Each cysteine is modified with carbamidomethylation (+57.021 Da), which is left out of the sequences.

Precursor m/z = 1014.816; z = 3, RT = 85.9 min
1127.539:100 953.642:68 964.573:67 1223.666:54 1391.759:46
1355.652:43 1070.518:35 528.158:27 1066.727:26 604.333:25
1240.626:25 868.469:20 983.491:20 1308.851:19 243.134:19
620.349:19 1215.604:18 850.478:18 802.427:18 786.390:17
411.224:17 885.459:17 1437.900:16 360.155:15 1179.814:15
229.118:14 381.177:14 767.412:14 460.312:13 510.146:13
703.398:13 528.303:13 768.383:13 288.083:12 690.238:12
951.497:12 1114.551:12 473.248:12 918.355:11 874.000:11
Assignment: IESVVEQ[+0.9840]VGECVEDIDLGSDTFCSLIK
Posterior probability: 0.75
Runners-up: IESVVEQVGECVEDIDLGSDTFCSLIK picked at isotope +1 (confidence 0.20)
Protein's organism: Psylliodes chrysocephalus
Fragment ions, assuming the first: 229.12 -> int. VE; 243.13 -> b_2; 411.22 -> b_4-H2O; 460.31 -> y_4; 528.30 -> b_5; 620.35 -> y_5; 767.41 -> y_6; 768.38 -> b_7-H2O; 786.39 -> b_7; 868.47 -> y_7; 885.46 -> b_8; 983.49 -> y_8; 1070.52 -> y_9; 1127.54 -> y_10; 1240.63 -> y_11; 1355.65 -> y_12

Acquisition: organism=Psylliodes chrysocephalus. Experimental condition: material: whole body, adult females (pool of 4). Peptides were produced with trypsin as the protease. MS instrument: Q Exactive | fragmentation: HCD.